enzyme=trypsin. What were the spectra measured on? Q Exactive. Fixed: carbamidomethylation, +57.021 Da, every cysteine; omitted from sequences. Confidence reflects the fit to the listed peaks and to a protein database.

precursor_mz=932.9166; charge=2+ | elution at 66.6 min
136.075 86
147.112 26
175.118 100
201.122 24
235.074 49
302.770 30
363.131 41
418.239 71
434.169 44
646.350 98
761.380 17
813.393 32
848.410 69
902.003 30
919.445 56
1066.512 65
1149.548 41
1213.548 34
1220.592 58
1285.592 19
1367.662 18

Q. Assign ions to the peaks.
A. 175.118 (y1 +R), 418.239 (y4 +AAT), 646.350 (y6 +LD), 761.380 (y7 +D), 848.410 (y8 +S), 919.445 (y9 +A), 1066.512 (y10 +F), 1213.548 (y11 +M[+15.9949]), 235.074 (b2 +SM[+15.9949]), 363.131 (b3 +Q), 434.169 (b4 +A), 1149.548 (y11-CH4SO), 1220.592 (y12-CH4SO), 1367.662 (y13-CH4SO)

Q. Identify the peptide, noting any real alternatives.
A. SM[+15.9949]QAFAM[+15.9949]FASDLDAATR, firm, 99%

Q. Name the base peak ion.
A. m/z 175.118 is identified as y1, representing the last residue (R), charge 1+.